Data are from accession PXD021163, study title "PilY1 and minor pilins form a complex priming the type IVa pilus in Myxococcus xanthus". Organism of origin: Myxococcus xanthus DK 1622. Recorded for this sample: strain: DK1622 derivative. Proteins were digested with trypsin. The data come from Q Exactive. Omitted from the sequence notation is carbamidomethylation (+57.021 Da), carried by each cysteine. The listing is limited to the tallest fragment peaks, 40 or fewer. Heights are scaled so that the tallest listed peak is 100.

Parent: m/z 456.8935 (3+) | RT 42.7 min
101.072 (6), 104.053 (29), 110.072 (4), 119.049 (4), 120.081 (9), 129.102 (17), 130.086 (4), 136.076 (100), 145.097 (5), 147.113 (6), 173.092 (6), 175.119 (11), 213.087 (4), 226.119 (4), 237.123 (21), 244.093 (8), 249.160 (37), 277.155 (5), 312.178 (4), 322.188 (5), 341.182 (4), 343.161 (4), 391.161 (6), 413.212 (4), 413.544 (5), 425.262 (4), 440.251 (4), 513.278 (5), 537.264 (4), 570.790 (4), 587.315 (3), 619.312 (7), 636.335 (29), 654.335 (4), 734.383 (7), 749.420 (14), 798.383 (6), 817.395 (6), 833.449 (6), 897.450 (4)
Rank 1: MPDKVDM(ox)TIFR
Estimated confidence: 99%
Modified residues: oxidation on M7; Elemental formula: C59H97N15O18S2; Calculated mass: 1367.6577 Da; Mass error: +0.7 ppm; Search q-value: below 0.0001; Measured neutral mass: 1367.659 Da
Peak annotations:
101.072 6 none
104.053 29 M immonium
110.072 4 none
119.049 4 none
120.081 9 F immonium
129.102 17 none
130.086 4 none
136.076 100 none
145.097 5 none
147.113 6 none
173.092 6 none
175.119 11 y1
213.087 4 none
226.119 4 none
237.123 21 none
244.093 8 none
249.160 37 none
277.155 5 none
312.178 4 none
322.188 5 y2
341.182 4 none
343.161 4 none
391.161 6 none
413.212 4 y10(3+)
413.544 5 y10(3+)+i
425.262 4 none
440.251 4 none
513.278 5 y8(2+)
537.264 4 none
570.790 4 y9(2+)
587.315 3 y10-CH4SO(2+)
619.312 7 y10(2+)
636.335 29 none
654.335 4 none
734.383 7 y6-CH4SO
749.420 14 none
798.383 6 y6
817.395 6 none
833.449 6 y7-CH4SO
897.450 4 y7